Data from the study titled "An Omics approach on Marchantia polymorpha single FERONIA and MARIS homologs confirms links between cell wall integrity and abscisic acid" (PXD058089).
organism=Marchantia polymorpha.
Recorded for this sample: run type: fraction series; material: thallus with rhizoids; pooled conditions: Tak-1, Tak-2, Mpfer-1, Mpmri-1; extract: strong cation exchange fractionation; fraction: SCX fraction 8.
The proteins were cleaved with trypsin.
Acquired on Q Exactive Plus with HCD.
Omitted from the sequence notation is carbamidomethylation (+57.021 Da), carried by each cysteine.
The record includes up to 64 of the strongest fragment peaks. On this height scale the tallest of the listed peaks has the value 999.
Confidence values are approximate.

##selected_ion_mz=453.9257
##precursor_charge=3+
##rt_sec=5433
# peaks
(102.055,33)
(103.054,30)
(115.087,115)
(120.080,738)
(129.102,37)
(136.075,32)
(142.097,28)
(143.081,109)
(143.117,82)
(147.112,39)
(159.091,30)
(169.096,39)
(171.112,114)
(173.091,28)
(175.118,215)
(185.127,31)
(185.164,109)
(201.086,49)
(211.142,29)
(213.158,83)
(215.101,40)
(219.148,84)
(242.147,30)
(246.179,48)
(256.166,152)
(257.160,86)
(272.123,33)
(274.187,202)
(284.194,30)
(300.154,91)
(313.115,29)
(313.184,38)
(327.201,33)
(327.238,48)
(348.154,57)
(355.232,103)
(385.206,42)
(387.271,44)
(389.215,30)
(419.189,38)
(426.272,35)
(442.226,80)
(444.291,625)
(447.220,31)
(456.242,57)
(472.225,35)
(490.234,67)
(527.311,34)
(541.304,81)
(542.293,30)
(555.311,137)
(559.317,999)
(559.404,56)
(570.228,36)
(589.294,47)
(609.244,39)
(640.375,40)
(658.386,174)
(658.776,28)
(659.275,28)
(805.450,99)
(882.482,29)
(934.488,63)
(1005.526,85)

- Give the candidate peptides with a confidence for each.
  AAIVAEFVDGIVR
Assignment confidence: 99%
Could also be: none

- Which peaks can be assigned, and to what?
  175.12	y(1)
274.19	y(2)
387.27	y(3)
444.29	y(4)
559.32	y(5)
658.39	y(6)
805.45	y(7)
934.49	y(8)
1005.53	y(9)
143.08	b(2)
256.17	b(3)
355.23	b(4)
426.27	b(5)
555.31	b(6)
257.16	y(2)-NH3
541.30	y(5)-H2O
542.29	y(5)-NH3
640.38	y(6)-H2O
115.09	a(2)
327.24	a(4)
143.12	internal VA-CO
171.11	internal VA
173.09	internal AE-CO
185.13	internal AI
185.16	internal IV-CO
201.09	internal AE
213.16	internal IV
215.10	internal VD
272.12	internal VDG
284.19	internal AIV
300.15	internal VAE
348.15	internal AEF
385.21	internal VDGI
419.19	internal FVDG
447.22	internal VAEF
102.06	imm. E
120.08	imm. F

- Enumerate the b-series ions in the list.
  b2, b3, b4, b5 and b6.

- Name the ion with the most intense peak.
  Ion y(5) is the peak at m/z 559.317: the last 5 residues (DGIVR), charge 1+.

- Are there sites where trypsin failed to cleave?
  No site was missed.

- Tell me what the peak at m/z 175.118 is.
  The peak at m/z 175.118 is the ion y(1), which here means the last residue (R), charge 1+.